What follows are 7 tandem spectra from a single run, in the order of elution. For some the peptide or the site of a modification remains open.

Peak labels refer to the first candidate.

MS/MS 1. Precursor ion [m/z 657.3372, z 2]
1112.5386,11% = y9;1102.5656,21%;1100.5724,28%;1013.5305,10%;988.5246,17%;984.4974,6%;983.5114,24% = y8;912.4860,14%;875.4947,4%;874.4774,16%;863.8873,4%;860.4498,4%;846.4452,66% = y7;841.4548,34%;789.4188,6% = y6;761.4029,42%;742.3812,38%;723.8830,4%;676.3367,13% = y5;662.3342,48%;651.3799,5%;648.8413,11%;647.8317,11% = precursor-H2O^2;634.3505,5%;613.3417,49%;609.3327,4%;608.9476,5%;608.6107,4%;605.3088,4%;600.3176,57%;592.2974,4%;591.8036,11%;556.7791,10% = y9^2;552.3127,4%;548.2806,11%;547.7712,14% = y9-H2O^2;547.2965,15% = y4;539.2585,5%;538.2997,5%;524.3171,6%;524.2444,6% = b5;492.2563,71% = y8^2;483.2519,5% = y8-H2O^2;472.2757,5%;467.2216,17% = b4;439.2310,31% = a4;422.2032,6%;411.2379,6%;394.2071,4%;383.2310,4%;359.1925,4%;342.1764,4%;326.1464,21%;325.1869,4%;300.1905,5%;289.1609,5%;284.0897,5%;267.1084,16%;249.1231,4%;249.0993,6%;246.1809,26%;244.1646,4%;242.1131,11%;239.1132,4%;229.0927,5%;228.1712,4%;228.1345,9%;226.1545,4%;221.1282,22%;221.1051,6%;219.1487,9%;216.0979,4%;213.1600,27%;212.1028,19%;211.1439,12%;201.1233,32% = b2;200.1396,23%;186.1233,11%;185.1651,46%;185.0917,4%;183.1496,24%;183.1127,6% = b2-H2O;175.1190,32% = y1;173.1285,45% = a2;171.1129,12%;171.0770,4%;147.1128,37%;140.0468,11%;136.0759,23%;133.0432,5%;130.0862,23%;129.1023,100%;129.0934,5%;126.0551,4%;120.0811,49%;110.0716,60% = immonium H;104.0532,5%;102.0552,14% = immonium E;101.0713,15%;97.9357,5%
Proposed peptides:
#1 SLEHGIEWSVR selected as M+1 - secure
Observed mass: 1312.660 Da (M+1 peak)
Stretches of unproven order: S1-L2, W8-V10

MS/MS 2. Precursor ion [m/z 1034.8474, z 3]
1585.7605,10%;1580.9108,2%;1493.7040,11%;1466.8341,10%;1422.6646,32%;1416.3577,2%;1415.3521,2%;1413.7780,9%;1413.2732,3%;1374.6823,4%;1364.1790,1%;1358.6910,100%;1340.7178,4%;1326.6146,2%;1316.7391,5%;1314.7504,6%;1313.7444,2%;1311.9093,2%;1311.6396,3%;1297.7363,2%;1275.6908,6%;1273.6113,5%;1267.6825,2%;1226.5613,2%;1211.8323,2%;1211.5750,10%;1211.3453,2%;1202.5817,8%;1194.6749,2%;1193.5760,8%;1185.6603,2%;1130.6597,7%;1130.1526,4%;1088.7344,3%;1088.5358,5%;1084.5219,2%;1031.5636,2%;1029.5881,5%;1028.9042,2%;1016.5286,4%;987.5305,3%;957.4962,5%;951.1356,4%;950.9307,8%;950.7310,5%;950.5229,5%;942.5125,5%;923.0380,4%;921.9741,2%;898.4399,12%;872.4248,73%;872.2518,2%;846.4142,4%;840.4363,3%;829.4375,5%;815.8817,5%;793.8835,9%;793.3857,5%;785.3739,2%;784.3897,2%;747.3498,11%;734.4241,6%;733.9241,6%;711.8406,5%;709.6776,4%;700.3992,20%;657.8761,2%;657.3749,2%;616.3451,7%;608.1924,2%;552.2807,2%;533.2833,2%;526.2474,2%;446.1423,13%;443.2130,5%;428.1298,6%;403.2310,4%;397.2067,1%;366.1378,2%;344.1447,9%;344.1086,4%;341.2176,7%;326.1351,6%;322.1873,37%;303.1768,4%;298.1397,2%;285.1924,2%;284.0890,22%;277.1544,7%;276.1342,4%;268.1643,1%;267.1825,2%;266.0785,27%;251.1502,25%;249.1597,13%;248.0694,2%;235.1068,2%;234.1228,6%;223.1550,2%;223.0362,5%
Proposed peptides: no peptide assigned
Observed mass: 3101.520 Da

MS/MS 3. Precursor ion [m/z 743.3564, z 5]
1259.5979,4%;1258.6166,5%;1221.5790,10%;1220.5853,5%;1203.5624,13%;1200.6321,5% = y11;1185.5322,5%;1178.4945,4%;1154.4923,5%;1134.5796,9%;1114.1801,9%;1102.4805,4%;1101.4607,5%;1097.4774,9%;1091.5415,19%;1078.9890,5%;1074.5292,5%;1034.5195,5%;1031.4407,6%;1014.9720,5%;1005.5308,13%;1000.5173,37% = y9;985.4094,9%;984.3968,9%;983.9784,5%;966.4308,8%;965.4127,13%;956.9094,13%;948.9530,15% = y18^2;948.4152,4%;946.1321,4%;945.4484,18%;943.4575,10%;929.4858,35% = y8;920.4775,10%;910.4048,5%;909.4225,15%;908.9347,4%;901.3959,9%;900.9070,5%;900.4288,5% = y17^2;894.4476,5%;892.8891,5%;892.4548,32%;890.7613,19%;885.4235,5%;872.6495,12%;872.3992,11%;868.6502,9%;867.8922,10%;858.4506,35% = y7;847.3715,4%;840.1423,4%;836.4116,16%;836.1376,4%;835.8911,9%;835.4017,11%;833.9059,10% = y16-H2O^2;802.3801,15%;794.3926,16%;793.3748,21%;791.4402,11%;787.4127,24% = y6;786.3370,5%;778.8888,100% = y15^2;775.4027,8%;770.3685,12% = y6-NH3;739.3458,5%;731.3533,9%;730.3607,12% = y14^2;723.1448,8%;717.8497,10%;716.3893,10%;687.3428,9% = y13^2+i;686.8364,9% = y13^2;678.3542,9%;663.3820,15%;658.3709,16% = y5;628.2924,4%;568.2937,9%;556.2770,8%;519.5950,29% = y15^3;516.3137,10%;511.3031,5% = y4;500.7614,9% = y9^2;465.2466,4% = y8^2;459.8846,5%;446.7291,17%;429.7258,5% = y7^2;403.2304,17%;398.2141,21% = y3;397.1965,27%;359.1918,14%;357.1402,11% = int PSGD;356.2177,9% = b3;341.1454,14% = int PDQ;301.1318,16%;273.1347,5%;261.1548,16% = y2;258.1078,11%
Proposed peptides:
#1 LLEQETAWTHGKEEYPDQPSGDSLAAAEFLHNK selected as M+1 - uncertain
#2 LLEQ[+0.9840]ETAWTHGKEEYPDQPSGDSLAAAEFLHNK - outside chance
Observed mass: 3711.746 Da (M+1 peak)

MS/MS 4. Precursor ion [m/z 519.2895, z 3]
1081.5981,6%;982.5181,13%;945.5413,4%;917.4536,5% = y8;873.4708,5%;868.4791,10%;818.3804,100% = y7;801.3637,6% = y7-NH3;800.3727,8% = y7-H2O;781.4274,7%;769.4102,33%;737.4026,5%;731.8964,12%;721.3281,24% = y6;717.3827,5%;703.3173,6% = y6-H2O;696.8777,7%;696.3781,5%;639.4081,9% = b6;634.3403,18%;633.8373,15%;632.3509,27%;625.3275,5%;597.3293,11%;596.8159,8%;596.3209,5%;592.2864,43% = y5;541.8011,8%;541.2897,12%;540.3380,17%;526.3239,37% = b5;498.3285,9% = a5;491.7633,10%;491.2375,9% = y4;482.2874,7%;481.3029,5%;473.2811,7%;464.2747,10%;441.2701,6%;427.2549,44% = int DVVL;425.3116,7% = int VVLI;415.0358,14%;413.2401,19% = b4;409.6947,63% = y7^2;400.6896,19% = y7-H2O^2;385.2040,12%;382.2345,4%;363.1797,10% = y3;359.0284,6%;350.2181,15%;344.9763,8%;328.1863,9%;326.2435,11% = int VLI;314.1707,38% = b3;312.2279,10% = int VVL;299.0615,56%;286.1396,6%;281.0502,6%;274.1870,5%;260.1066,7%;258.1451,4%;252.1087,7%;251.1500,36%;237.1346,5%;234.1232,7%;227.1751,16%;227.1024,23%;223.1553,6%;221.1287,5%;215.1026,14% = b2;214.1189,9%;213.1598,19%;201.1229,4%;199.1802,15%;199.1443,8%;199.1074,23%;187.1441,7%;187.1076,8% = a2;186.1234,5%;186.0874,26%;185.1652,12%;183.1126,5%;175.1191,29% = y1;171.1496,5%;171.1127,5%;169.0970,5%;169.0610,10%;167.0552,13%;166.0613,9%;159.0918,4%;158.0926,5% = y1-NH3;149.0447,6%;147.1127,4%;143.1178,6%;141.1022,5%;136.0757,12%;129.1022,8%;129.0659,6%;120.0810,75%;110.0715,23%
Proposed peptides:
#1 VDVVLIVPETQGMR - secure
Observed mass: 1554.847 Da
Cleavage: one end was not made by the enzyme
Stretches of unproven order: V1-D2, G12-M13

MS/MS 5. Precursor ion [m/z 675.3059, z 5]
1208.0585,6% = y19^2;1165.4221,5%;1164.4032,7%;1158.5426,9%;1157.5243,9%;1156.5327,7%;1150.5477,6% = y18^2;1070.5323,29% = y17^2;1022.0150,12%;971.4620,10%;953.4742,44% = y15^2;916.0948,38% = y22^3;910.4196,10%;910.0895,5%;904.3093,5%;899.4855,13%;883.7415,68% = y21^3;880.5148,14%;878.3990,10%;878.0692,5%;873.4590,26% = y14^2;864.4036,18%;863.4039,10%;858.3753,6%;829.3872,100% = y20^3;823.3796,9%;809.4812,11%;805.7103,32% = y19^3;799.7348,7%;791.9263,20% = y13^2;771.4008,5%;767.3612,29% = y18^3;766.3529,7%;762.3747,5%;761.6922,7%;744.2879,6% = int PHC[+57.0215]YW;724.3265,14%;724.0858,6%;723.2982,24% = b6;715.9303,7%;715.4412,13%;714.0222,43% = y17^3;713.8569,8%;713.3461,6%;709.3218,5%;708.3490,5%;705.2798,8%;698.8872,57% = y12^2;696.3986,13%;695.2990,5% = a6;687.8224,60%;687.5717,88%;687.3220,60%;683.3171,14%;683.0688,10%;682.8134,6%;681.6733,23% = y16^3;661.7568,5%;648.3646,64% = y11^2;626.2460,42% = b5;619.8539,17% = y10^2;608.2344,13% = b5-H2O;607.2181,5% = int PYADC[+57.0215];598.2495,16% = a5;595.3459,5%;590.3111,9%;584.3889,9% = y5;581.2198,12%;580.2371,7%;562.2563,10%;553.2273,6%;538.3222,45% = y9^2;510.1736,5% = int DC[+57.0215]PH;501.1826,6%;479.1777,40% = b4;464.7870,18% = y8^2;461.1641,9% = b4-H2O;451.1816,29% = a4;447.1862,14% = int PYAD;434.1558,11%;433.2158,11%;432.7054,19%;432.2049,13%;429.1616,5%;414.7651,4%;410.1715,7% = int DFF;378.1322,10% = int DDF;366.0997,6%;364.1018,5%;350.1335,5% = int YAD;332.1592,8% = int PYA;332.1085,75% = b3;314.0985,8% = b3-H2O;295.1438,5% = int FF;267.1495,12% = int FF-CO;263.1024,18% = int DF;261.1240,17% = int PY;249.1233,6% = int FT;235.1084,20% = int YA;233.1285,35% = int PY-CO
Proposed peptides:
#1 TDDFFPYADC[+57.0215]PHC[+57.0215]YWTGYFTSRPALKR selected as M+1 - secure
Observed mass: 3371.493 Da (M+1 peak)
Stretches of unproven order: T1-D3, T20-R22, P23-R27

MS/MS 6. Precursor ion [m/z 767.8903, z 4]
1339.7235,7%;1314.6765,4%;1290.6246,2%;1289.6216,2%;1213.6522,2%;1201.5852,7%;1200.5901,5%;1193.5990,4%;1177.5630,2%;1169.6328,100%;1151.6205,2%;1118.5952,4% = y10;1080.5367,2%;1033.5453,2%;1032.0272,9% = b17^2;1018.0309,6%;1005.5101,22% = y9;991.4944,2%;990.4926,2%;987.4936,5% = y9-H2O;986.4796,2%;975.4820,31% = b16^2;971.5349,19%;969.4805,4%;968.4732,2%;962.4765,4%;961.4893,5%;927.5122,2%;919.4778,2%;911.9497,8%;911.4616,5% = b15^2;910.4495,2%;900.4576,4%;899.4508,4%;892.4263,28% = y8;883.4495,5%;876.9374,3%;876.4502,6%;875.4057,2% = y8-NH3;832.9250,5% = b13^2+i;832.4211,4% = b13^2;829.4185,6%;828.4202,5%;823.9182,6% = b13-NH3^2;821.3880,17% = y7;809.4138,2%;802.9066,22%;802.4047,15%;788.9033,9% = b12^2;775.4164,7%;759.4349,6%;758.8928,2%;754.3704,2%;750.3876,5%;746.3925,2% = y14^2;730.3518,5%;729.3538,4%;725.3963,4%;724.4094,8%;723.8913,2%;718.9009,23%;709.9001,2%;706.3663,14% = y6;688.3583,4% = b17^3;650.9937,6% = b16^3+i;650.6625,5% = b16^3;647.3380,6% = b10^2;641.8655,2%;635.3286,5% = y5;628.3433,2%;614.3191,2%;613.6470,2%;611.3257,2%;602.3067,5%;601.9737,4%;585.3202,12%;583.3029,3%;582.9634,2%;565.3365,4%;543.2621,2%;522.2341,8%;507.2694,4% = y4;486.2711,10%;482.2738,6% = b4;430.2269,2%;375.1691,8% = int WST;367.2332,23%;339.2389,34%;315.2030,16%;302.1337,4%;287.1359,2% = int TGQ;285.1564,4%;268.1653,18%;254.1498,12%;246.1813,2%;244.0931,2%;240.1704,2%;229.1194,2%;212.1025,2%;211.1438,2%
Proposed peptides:
#1 RIPDIHRFEEPWSTGQILADAQNFAR selected as M+1 - probable
Observed mass: 3067.532 Da (M+1 peak)
Stretches of unproven order: R1-D4, I5-E10, P11-W12, T14-G15, N23-R26

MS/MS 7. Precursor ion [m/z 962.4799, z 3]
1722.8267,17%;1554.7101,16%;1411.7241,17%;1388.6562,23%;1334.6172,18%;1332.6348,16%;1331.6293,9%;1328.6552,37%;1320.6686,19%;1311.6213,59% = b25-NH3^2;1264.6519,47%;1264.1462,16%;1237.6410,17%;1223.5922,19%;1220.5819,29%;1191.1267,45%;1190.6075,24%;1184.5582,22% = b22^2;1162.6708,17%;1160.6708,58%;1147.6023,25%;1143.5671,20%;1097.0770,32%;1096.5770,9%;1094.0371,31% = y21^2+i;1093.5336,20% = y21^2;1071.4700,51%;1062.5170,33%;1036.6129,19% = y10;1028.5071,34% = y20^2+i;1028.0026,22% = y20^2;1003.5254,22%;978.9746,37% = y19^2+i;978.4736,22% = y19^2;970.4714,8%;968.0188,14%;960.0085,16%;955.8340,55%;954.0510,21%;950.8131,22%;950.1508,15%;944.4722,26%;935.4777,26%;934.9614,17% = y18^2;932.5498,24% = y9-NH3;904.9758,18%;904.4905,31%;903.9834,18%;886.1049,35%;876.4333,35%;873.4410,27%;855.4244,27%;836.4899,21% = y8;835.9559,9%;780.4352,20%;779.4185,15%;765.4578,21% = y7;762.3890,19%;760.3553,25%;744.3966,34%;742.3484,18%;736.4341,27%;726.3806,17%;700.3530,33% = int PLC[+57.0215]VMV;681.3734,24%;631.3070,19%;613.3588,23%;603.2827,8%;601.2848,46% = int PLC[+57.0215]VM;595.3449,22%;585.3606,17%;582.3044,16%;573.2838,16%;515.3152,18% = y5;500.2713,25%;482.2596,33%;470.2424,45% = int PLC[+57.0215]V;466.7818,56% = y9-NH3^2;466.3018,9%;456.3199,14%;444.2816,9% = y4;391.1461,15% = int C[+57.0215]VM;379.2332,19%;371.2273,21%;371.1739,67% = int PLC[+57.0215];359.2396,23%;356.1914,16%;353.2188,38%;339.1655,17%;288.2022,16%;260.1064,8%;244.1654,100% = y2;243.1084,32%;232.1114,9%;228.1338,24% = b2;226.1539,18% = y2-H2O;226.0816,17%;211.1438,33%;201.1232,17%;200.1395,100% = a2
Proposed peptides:
#1 NIPLC[+57.0215]VMVSGENSANEMSLAHLASIPK selected as M+3 - favoured
#2 NIPLC[+57.0215]VMVSGENSAN[+0.9840]EMSLAHLASIPK selected as M+2 - outside chance
Observed mass: 2884.418 Da (M+3 peak)

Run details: The biological source of the sample is Nematostella vectensis. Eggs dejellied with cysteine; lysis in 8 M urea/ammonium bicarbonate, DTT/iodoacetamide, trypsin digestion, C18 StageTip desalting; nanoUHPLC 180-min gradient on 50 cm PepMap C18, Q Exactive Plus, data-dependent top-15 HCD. Digestion of the proteins employed trypsin. Which fragmentation method? HCD.